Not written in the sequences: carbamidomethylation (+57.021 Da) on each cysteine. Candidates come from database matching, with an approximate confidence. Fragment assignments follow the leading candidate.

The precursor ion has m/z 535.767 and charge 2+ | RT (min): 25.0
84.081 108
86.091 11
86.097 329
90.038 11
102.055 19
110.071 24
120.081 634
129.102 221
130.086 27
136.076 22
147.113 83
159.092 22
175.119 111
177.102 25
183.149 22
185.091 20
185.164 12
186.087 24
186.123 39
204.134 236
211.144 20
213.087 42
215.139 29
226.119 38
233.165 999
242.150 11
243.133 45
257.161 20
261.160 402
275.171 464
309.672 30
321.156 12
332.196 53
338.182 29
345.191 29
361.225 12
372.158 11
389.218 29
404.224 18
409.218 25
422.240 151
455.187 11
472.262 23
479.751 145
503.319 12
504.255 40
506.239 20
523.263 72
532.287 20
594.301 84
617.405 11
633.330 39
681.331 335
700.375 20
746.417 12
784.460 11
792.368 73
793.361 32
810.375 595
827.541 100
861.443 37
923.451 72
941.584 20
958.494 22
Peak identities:
mz,ion
175.119,y1
338.182,y2
409.218,y3
523.263,y4
594.301,y5
681.331,y6
810.375,y7
923.451,y8
261.160,b2
321.156,y2-17
506.239,y4-17
792.368,y7-18
233.165,a2
186.087,int. AN
215.139,int. LE-28
243.133,int. LE
86.097,imm. L/I
102.055,imm. E
120.081,imm. F
136.076,imm. Y
Interpretation: FLESANAYR (prob. 99%)
Modified residues: none
Formula: C48H71N13O15
Intensity explained: 63%
Species: Psylliodes chrysocephalus
Order not shown by the fragments: none
Likely also present: IPDITQTGAR, charge 2, m/z 536.29; its peaks: b2 211.144, y4 404.224, y5 532.287, y6 633.330, y7 746.417, y8 861.443, y9 958.494

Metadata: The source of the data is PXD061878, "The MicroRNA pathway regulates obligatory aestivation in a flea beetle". Sample origin: Psylliodes chrysocephalus. The sample: material: whole body, adult females (pool of 4). The peptides result from digestion with trypsin. Mass spectrometer: Q Exactive. Fragmentation method: HCD.